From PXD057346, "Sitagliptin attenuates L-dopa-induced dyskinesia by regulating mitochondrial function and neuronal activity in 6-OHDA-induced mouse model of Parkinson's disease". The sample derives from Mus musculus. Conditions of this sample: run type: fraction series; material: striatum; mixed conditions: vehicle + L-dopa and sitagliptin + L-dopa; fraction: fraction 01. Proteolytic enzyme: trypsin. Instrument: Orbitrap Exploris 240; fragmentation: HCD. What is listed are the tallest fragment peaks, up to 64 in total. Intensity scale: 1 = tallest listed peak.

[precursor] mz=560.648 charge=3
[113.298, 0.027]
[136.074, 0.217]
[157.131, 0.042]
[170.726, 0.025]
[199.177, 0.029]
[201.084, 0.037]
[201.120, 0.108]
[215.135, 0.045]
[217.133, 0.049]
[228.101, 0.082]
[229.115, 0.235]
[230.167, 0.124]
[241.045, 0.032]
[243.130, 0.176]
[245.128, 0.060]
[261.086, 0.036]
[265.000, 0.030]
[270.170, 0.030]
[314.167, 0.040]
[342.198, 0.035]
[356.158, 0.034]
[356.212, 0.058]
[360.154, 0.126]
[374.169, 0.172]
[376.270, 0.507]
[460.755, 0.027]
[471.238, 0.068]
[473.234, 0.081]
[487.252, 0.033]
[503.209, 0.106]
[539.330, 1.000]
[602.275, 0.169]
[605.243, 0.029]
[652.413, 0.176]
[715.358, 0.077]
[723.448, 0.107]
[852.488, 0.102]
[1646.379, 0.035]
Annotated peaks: [(136.07, "imm Y"), (201.08, "int EA"), (201.12, "a2"), (215.14, "int LE-CO"), (217.13, "int ML-CO"), (229.12, "b2"), (230.17, "intact tag"), (243.13, "int LE"), (245.13, "int ML"), (261.09, "int EM"), (270.17, "y2(2+)"), (314.17, "int IEA"), (356.16, "int EML-H2O"), (356.21, "int LEI"), (360.15, "b3"), (374.17, "int EML"), (376.27, "y1"), (473.23, "b4"), (487.25, "int MLEI"), (503.21, "int EMLE"), (539.33, "y2"), (602.28, "b5"), (652.41, "y3"), (715.36, "b6"), (723.45, "y4"), (852.49, "y5")]
First choice: VEMLEIIEAIYK(tmt) (99%)
Modified residues: a TMT 6/10/11-plex tag on K12
Molecular formula: C75[13C]4H131N14[15N]O22S
Matched intensity: 89%
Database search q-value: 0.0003
Source protein: Visinin-like protein 1 (Vsnl1, P62761)
Residues: 119-130